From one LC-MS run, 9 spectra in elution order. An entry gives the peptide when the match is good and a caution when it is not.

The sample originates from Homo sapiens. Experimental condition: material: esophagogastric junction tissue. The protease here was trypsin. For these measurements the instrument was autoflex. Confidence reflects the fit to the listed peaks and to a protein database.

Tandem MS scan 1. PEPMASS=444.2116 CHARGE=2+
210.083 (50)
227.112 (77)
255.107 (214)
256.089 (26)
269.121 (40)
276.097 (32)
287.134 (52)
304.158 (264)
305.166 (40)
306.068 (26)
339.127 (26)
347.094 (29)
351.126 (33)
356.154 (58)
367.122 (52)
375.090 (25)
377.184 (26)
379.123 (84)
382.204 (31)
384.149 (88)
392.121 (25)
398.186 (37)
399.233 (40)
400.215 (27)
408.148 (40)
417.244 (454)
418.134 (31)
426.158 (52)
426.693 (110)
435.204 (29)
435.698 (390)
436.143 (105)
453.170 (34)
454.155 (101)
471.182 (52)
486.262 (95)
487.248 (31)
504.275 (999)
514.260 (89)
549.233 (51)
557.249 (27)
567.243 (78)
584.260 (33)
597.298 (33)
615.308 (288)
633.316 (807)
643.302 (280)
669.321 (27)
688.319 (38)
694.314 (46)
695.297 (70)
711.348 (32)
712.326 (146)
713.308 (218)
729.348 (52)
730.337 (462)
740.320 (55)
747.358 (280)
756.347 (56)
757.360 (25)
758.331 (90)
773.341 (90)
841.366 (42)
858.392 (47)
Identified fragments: [(304.158, "y2 +ER"), (417.244, "y3 +L"), (504.275, "y4 +S"), (633.316, "y5 +E"), (747.358, "y6 +N"), (255.107, "b3 +GT[-18.0106]N"), (384.149, "b4 +E"), (471.182, "b5 +S"), (584.260, "b6 +L"), (713.308, "b7 +E"), (287.134, "y2-17"), (399.233, "y3-18"), (400.215, "y3-17"), (486.262, "y4-18"), (487.248, "y4-17"), (615.308, "y5-18"), (729.348, "y6-18"), (730.337, "y6-17"), (367.122, "b4-17"), (453.170, "b5-18"), (454.155, "b5-17"), (567.243, "b6-17"), (695.297, "b7-18"), (227.112, "a3"), (356.154, "a4"), (435.204, "precursor-18^2"), (435.698, "precursor-17^2")]
Top candidate: GT[-18.0106]NESLER (confidence 85%) / none of these (confidence 15%)
Formula: C35H58N12O15
Bonds covered: 6 of 7

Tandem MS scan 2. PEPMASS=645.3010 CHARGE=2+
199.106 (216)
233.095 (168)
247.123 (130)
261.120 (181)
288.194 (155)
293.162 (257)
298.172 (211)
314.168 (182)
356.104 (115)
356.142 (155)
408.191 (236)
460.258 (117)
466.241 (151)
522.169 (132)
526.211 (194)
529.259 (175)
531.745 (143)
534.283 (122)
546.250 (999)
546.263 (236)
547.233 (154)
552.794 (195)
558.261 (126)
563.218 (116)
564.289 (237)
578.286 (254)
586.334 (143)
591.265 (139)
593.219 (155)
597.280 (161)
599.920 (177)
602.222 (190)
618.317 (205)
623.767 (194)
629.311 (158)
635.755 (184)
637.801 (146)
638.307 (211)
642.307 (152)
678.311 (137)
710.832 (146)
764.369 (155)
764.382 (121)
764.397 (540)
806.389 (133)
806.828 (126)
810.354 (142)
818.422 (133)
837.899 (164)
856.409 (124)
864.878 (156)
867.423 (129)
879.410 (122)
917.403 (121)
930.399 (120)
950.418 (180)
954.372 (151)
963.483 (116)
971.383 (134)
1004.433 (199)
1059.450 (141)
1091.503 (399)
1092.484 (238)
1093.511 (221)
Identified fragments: [(764.397, "y6"), (879.410, "y7 +D"), (1091.503, "y9 +PD"), (546.250, "y9^2"), (199.106, "b2 +PT"), (526.211, "b5 +PDD")]
Top candidate: PTPDDPYEVTR (confidence 40%) / none of these (confidence 60%)

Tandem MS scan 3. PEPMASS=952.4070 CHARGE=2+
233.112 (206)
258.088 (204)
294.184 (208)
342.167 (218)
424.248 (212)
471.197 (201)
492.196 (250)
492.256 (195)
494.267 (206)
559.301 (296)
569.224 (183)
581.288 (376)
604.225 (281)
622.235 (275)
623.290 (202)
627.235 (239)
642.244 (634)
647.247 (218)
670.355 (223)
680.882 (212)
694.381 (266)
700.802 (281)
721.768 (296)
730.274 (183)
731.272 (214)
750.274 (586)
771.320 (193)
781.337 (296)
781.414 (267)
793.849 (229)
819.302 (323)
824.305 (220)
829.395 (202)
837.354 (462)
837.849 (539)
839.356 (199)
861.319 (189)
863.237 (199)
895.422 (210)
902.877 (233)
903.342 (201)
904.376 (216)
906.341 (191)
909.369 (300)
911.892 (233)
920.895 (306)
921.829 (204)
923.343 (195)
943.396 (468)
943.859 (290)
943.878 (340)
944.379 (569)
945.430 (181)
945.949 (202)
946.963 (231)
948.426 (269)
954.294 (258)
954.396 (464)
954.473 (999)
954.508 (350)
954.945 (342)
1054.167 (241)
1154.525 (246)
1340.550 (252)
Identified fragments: [(294.184, "y2 +FK"), (494.267, "y4 +AE"), (581.288, "y5 +S"), (694.381, "y6 +L"), (781.414, "y7 +S"), (1154.525, "y11"), (837.354, "y15^2"), (902.877, "y16^2 +M"), (492.196, "b4"), (750.274, "b6 +EE"), (771.320, "y14-18^2"), (819.302, "b7-18"), (943.396, "precursor-18^2"), (943.878, "precursor-17^2"), (837.849, "y15^2 13C"), (944.379, "precursor-17^2 13C")]
Top candidate: VMNM[+15.9949]EESN[+0.9840]NGSLSAEFK (confidence 90%) / VM[+15.9949]NMEESNN[+0.9840]GSLSAEFK (confidence 5%)
The site of the modification is ambiguous.
Formula: C77H122N20O32S2
Bonds covered: 9 of 16
Organism: Homo sapiens

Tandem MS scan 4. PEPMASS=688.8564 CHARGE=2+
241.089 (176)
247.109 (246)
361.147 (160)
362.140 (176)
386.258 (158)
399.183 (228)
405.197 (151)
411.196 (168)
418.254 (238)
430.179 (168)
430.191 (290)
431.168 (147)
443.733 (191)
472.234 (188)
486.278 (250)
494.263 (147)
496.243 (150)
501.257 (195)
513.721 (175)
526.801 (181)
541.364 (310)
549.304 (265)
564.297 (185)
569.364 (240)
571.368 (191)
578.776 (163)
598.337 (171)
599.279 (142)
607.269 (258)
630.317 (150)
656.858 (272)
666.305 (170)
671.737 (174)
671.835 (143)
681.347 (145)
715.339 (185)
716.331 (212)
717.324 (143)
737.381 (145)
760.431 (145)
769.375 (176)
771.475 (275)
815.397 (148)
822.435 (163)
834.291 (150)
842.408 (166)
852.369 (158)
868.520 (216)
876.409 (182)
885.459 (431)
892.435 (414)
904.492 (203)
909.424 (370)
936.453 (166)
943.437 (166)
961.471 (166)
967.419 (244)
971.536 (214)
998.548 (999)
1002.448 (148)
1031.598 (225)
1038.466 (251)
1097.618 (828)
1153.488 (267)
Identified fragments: [(607.269, "y5"), (569.364, "b5"), (885.459, "b8 +SND"), (998.548, "b9 +L"), (1097.618, "b10 +V"), (549.304, "b10^2"), (362.140, "y3-17"), (541.364, "a5"), (656.858, "precursor-64^2"), (430.191, "int(LSND)")]
Top candidate: KLDVLSNDLVM[+15.9949]N (confidence 60%) / none of these (confidence 40%)

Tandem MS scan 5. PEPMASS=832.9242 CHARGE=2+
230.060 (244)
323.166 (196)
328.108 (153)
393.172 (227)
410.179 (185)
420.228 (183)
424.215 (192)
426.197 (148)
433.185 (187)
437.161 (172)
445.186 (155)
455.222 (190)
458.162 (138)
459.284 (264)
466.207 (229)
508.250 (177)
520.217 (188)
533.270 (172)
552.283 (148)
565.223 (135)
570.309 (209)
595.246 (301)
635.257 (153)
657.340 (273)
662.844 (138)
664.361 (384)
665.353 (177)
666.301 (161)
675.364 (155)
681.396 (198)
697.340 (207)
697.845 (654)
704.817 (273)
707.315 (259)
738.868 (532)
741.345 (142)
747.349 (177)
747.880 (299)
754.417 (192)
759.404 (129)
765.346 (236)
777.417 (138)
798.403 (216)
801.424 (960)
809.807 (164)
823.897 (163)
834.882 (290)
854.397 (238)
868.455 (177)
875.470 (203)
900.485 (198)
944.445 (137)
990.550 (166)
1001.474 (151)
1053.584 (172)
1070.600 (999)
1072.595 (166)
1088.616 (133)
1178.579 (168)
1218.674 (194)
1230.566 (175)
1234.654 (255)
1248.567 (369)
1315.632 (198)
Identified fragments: [(664.361, "y6"), (801.424, "y7 +H"), (900.485, "y8 +V"), (1070.600, "y10 +GI"), (697.340, "y12^2 +C[+57.0215]Y"), (747.880, "y13^2 +T"), (595.246, "b5"), (765.346, "b7 +GI"), (1001.474, "b9 +VH"), (533.270, "y5-18"), (1053.584, "y10-17"), (738.868, "y13-18^2"), (747.349, "b7-18"), (823.897, "precursor-18^2")]
Top candidate: AVTC[+57.0215]YGIVHIAGEFK (confidence 75%) / none of these (confidence 25%)

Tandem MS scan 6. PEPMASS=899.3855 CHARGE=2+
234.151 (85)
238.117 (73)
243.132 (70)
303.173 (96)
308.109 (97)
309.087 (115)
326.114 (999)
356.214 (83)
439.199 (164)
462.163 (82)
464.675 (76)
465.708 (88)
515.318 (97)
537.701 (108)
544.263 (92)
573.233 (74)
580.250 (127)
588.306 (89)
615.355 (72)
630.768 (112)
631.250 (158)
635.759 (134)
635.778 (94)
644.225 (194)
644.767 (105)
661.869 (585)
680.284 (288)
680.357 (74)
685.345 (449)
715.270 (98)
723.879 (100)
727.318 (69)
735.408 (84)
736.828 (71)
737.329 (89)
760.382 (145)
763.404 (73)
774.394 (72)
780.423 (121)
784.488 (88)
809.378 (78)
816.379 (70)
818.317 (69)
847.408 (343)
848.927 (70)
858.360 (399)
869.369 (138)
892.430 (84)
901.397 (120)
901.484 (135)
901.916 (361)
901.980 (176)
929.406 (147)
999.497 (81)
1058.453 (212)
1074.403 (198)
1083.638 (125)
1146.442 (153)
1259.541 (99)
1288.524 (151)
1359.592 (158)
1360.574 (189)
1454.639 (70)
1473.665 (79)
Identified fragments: [(326.114, "y2 +C[+57.0215]F"), (439.199, "y3 +I"), (869.369, "y7"), (858.360, "b8"), (929.406, "b9 +A"), (1058.453, "b10 +E"), (1288.524, "b12 +TE"), (1359.592, "b13 +A"), (1454.639, "b14-18")]
Top candidate: LTPGC[+57.0215]EAEAETEAIC[+57.0215]F (confidence 90%)
Formula: C75H116N18O29S2
Bonds covered: 6 of 15
Organism: Homo sapiens

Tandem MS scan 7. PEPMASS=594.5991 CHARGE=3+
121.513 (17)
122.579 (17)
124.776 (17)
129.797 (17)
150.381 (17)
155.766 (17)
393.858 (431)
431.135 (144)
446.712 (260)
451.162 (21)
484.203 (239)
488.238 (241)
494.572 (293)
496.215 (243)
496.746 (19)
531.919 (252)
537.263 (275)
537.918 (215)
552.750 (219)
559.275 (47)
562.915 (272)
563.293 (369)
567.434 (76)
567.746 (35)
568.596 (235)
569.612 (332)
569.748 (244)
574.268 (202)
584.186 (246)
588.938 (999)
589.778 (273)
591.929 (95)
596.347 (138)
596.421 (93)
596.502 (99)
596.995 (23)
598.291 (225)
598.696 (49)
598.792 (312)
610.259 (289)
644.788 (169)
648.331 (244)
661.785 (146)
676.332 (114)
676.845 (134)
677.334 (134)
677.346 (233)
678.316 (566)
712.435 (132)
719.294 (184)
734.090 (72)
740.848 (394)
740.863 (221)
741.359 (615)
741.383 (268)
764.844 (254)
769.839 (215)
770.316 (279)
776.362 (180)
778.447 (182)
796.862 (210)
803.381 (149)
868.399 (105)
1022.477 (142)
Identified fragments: no assignments
Top candidate: no peptide assigned

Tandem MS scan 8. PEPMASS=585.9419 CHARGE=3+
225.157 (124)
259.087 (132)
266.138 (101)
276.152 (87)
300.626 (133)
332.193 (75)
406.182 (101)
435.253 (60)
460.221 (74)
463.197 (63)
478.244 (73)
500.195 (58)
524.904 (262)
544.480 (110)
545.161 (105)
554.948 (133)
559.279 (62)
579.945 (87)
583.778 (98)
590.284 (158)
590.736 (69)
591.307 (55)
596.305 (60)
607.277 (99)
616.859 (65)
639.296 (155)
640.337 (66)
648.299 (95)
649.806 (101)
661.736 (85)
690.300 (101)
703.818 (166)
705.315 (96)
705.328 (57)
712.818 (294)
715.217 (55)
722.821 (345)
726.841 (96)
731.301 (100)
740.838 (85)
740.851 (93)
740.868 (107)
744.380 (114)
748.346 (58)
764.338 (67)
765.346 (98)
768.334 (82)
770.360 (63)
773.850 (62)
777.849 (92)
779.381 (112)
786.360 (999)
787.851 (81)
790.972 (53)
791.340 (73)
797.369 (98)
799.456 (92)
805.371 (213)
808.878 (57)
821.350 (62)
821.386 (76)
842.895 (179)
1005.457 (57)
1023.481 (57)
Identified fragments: [(276.152, "y2 +EK"), (583.778, "y10^2"), (648.299, "y11^2 +E"), (712.818, "y12^2 +E"), (786.360, "y13^2 +F"), (842.895, "y14^2 +L"), (332.193, "b3 +ALF"), (639.296, "y11-18^2"), (703.818, "y12-18^2"), (579.945, "precursor-18^3")]
Top candidate: ALFEEVPELLTEAEK plus a calcium ion in place of two protons (+37.947 Da), site not determined (confidence 25%) / none of these (confidence 75%)

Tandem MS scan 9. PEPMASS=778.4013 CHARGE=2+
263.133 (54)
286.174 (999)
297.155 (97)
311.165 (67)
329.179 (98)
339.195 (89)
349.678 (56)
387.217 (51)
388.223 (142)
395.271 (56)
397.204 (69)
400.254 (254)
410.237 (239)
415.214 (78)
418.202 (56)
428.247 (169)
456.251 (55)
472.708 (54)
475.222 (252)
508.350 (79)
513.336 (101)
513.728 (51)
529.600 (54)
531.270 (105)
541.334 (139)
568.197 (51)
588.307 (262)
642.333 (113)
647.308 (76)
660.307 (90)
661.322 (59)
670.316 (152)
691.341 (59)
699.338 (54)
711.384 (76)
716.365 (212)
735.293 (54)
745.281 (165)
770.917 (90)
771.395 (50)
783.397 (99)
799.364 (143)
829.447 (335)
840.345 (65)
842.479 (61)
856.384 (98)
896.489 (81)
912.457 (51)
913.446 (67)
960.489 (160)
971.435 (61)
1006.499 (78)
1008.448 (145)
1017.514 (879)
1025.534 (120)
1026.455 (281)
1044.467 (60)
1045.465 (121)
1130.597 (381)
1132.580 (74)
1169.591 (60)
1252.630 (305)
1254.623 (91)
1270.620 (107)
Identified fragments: [(286.174, "y3 +PGL"), (387.217, "y4 +T"), (531.270, "y6 +GS"), (660.307, "y7 +E"), (395.271, "b4"), (508.350, "b5 +L"), (783.397, "b7 +DC[+57.0215]"), (896.489, "b8 +L"), (1025.534, "b9 +E"), (1169.591, "b11 +GS"), (1270.620, "b12 +T"), (456.251, "y5-18"), (1252.630, "b12-18"), (397.204, "int(PALD)"), (670.316, "int(PALDC[+57.0215]L)")]
Top candidate: LLPALDC[+57.0215]LEGSTPGL (confidence 99%)
Formula: C68H114N16O23S
Bonds covered: 7 of 14
Organism: Homo sapiens